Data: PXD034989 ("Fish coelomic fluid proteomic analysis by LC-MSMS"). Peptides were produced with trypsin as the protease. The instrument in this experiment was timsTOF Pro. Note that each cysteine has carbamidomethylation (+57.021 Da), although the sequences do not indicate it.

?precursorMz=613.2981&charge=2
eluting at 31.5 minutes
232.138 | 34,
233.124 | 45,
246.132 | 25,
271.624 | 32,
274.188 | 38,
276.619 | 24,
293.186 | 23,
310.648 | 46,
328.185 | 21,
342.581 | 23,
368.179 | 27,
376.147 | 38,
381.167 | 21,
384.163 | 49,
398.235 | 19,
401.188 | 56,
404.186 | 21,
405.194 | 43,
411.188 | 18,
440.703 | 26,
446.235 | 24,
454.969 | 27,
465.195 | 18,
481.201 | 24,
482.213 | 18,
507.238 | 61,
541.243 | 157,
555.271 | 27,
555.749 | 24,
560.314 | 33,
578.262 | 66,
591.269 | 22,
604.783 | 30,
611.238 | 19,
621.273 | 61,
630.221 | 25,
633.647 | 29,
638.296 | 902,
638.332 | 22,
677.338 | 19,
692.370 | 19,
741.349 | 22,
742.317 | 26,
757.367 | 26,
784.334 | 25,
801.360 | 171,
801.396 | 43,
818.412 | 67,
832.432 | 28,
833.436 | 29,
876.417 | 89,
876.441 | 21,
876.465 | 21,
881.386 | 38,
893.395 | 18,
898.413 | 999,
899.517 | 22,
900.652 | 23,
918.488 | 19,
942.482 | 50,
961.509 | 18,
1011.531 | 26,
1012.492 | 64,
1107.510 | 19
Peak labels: 232.14: y2, 404.19: y4, 541.24: y5, 638.30: y6, 801.36: y7, 401.19: y7^2, 898.41: y8, 328.19: b3, 621.27: y6-NH3, 310.65: y6-H2O^2, 784.33: y7-NH3, 881.39: y8-NH3, 440.70: y8-H2O^2, 604.78: p-NH3^2
Proposed sequence: DVLPYPHGDGR, 0.99
Mods: none
Monoisotopic mass: 1224.5887 Da
Error: -5.8 ppm
Explained intensity: 63%
Bonds covered: 6 of 10
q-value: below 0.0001
Residues the ladder does not order: D1-L3, G8-D9, G10-R11